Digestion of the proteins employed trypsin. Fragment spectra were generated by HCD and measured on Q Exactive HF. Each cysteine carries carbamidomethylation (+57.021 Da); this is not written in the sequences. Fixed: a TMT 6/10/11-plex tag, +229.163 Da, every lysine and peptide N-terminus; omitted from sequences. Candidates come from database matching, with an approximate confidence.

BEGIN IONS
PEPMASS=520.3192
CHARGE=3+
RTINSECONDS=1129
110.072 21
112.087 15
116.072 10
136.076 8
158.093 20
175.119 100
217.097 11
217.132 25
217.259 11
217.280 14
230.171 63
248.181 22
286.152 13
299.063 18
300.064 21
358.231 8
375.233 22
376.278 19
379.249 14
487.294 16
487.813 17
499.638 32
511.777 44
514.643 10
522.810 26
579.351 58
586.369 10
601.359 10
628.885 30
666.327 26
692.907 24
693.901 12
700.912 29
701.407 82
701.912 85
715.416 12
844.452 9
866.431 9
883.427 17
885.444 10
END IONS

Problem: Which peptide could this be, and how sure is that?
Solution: QKEEALVQR
Chance of being right: 0.99

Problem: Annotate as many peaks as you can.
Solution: 112.087 = immonium R-NH3, 158.093 = y1-NH3, 175.119 = y1, 230.171 = whole tag, 286.152 = y2-NH3, 358.231 = b1, 487.294 = b4^2+, 514.643 = p-NH3^3+, 522.810 = b5^2+, 579.351 = b6^2+, 586.369 = y5, 601.359 = y8^2+, 628.885 = b7^2+, 692.907 = b8^2+, 715.416 = y6, 844.452 = y7

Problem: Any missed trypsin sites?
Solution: The chain stayed uncut after K2, which makes 1.